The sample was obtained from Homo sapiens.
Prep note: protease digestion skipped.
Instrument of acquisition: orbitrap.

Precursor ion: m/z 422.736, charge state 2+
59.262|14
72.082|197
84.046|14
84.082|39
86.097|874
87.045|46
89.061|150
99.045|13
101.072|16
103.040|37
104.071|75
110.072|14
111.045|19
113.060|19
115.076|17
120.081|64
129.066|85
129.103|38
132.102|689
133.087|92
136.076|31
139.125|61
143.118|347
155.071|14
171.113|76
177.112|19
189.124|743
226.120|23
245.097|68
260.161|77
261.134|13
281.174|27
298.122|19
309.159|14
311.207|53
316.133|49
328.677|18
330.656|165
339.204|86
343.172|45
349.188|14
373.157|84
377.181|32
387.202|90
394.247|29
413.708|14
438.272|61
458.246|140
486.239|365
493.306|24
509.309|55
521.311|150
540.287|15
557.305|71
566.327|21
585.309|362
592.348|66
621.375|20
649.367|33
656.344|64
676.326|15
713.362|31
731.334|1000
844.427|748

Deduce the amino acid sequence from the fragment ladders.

At charge 2+, a precursor m/z of 422.736 gives a neutral mass of 843.457 Da.

Start at 19.018 (water plus a proton) and follow the y series from the C-terminus:
y1 132.102: +113.084 = L/I
y2 189.124: +57.022 = G
y3 260.161: +71.037 = A
Beyond the last y ion, up to the whole peptide (MH+): 584.30 = an unresolved gap

For the b series, read from the N-terminus and start from a proton (1.007):
b2 245.097: +244.090 = maybe M(+15.99) + P; order not shown
b3 316.133: +71.036 = A
b4 373.157: +57.024 = G
b5 486.239: +113.082 = L/I
b6 585.309: +99.070 = V
b7 656.344: +71.035 = A
b8 713.362: +57.018 = G
From the final b ion to the whole peptide (MH+ minus water): 113.09 = L/I

Partial sequence: [gap 244.090]AGLVAGL. L stands for leucine or isoleucine, which have the same mass.

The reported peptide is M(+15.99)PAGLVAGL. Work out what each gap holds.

M(+15.99)P weighs 244.088, for the gap of 244.090.
Whole peptide: calculated 843.452 Da, measured 843.457.

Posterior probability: 99%
Fragment matches: V immonium (72.082), L/I immonium (86.097), AG-CO internal (101.072), AG internal (129.066), y1+ (132.102), y2-H2O+ (171.113), y2+ (189.124), PAG internal (226.120), b2+ (245.097), y3+ (260.161), b3-H2O+ (298.122), b4-CH4SO+ (309.159), b3+ (316.133), PAGL internal (339.204), b4+ (373.157), PAGLV internal (438.272), a5+ (458.246), b5+ (486.239), PAGLVA internal (509.309), b6-CH4SO+ (521.311), b6+ (585.309), b7-CH4SO+ (592.348), b8-CH4SO+ (649.367), b7+ (656.344), b8+ (713.362)